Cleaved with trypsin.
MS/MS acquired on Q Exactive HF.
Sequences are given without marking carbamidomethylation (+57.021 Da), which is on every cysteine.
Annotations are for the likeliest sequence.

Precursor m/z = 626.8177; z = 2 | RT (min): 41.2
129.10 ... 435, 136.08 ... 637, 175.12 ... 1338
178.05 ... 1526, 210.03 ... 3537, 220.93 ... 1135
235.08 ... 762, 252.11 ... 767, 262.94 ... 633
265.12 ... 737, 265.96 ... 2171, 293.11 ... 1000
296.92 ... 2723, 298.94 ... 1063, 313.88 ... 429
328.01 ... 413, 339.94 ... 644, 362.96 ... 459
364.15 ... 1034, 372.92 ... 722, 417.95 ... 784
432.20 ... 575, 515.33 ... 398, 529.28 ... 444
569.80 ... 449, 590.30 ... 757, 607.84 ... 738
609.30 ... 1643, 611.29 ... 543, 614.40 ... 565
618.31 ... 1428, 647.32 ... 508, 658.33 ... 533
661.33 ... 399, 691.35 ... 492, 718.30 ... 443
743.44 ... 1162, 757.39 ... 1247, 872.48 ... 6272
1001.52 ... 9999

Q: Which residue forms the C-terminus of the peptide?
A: R, arginine.

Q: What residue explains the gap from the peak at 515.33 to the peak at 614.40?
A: The gap comes to 99.07. The residue that fits is valine (V), residue mass 99.07.

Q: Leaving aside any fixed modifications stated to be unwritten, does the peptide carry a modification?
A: None to report.

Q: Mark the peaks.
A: y1 = 175.12 | y4 = 515.33 | y5 = 614.40 | y6 = 743.44 | y7 = 872.48 | y8 = 1001.52 | y9^2 = 569.80 | b2 = 252.11 | b2-NH3 = 235.08 | parent-NH3^2 = 618.31

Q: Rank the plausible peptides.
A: NHEEEVNLLR (near certain, 99%)